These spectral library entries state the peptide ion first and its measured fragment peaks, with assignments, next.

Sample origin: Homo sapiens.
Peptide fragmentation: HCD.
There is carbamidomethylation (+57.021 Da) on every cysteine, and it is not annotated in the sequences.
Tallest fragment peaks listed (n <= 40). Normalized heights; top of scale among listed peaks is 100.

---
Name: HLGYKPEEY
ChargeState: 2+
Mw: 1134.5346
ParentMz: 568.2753
mz: [84.04, 84.08, 86.06, 86.10, 101.07, 110.07, 120.08, 129.10, 130.09, 136.08, 138.07, 147.11, 155.08, 171.08, 175.12, 178.13, 182.08, 199.11, 210.02, 223.15, 226.12, 227.10, 249.12, 251.15, 277.12, 293.11, 356.14, 464.25, 471.23, 477.74, 537.22, 599.33, 653.30, 665.31, 704.32, 710.36, 759.37, 810.48, 885.40, 998.48]
I: [6, 15, 8, 24, 8, 100, 12, 48, 5, 20, 8, 6, 7, 6, 7, 7, 10, 6, 6, 58, 7, 17, 5, 55, 5, 14, 15, 6, 10, 7, 36, 6, 6, 9, 5, 6, 7, 5, 15, 6]
ion: ["imm(E-H2O)", "imm(K-NH3)", null, "imm(L/I)", null, "imm(H)", null, null, null, "imm(Y)", null, null, null, null, null, null, "y1", "PE-CO internal", null, "a2", null, "PE internal", null, "b2", null, "y2-H2O", "PEE internal", null, "b4", "b8^2+", "y4", "b5", null, "y5", null, null, null, null, "y7", "y8"]
P(correct): 98%

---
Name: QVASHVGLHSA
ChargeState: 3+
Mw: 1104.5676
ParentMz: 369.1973
mz: [110.07, 138.09, 155.12, 159.08, 177.09, 182.13, 183.11, 200.14, 210.12, 225.10, 239.13, 253.13, 260.11, 278.13, 281.16, 290.16, 296.14, 308.17, 314.15, 327.08, 331.18, 350.18, 351.69, 360.69, 367.21, 379.25, 395.20, 407.24, 466.24, 477.26, 484.25, 487.24, 494.27, 505.25, 506.25, 565.31, 583.32, 661.34, 662.33, 775.42]
I: [91, 13, 10, 8, 31, 31, 100, 9, 14, 32, 29, 15, 10, 10, 11, 16, 60, 18, 20, 11, 12, 17, 13, 9, 10, 9, 24, 15, 24, 13, 23, 13, 15, 22, 11, 27, 16, 11, 11, 8]
ion: ["imm(H)", null, null, "y2-H2O", "y2", null, null, "a2", "b2-H2O", "SH internal", null, "b5-H2O^2+", null, null, "b3-H2O", null, "y3-H2O", "GLH internal", "y3", null, "b7-H2O^2+", null, "y7-H2O^2+", "y7^2+", null, null, "y8-H2O^2+", "HVGL internal", "y5-H2O", null, "y5", null, null, "b5-H2O", null, "y6-H2O", "y6", "b7-H2O", "b7-NH3", "b8-NH3"]
P(correct): 99%

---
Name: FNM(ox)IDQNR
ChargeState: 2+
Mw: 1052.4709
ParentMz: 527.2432
mz: [120.08, 129.10, 158.09, 167.09, 175.12, 181.06, 217.10, 233.13, 244.17, 245.09, 262.09, 262.12, 272.14, 289.16, 328.13, 345.16, 364.69, 392.13, 400.19, 404.68, 409.15, 413.22, 417.22, 474.27, 486.73, 515.22, 518.27, 532.25, 645.33, 655.32, 701.35, 711.34, 728.37, 792.37, 820.38, 825.38, 841.45, 842.41, 853.38, 906.41]
I: [76, 7, 8, 19, 41, 10, 30, 12, 16, 23, 14, 36, 9, 10, 9, 9, 8, 8, 16, 9, 16, 26, 70, 9, 25, 12, 11, 100, 79, 11, 9, 8, 56, 19, 9, 11, 7, 18, 11, 8]
ion: ["imm(F)", null, "y1-NH3", null, "y1", null, null, null, null, "b2-NH3", "NM(ox) internal", "b2", "y2-NH3", "y2", null, "b3-CH4SO", null, "b3-NH3", "y3-NH3", null, "b3", null, "y3", null, null, "y4-NH3", null, "y4", "y5", null, null, null, "y6-CH4SO", "y6", null, null, null, "y7-CH4SO", null, "y7"]
P(correct): 99%